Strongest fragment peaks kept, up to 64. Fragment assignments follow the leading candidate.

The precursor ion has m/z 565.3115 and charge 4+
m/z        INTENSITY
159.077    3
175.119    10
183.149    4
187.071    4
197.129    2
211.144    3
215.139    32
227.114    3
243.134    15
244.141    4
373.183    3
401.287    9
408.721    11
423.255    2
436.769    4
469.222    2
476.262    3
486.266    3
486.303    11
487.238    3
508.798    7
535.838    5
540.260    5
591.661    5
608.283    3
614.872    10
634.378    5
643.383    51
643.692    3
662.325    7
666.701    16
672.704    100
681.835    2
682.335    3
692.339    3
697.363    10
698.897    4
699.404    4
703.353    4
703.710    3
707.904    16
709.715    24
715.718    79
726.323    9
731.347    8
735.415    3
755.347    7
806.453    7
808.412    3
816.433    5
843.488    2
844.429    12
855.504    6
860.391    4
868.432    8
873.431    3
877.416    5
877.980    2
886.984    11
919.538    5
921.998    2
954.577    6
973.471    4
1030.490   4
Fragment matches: 159.077 = int(GT), 175.119 = y1, 187.071 = int(EG), 215.139 = a2, 243.134 = b2, 244.141 = int(SR), 373.183 = int(ESR), 401.287 = y3, 436.769 = y7^2, 486.266 = b4, 486.303 = y8^2, 487.238 = b9^2, 535.838 = y9^2, 591.661 = y17^3, 614.872 = y11^2, 634.378 = y12-18^2, 643.383 = y12^2, 643.692 = y18^3, 672.704 = y19^3, 697.363 = b7, 698.897 = y13-18^2, 699.404 = y13-18^2 13C, 707.904 = y13^2, 715.718 = y20^3, 816.433 = a8, 844.429 = b8, 855.504 = y7-17, 877.980 = y17-18^2, 886.984 = y17^2, 954.577 = y8-17, 973.471 = b9, 1030.490 = b10
Assignment: LESRPGGFEGTGVVSIRDLLR
Estimated confidence: 0.99
Alternatives: none in contention
Mods: none | Elemental formula: C98H164N30O31 | Monoisotopic mass: 2257.2179 Da | Mass error: -0.4 ppm | Bonds covered: 13 of 20 | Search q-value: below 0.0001 | Species: Cupriavidus necator | Order not shown by the fragments: P5-G7, T11-G12, S15-D18

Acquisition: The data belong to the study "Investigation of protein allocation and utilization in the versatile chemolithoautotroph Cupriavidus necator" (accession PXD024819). organism=Cupriavidus necator H16. Sample details: strain: H16 (DSM 428); genome: GCA_000009285.2; material: whole cells; setting: chemostat steady state; medium: minimal medium, ammonium limitation (fructose carbon source); dilution rate: 0.20 per hour. Cleavage enzyme: trypsin. Measured on Q Exactive HF (HCD).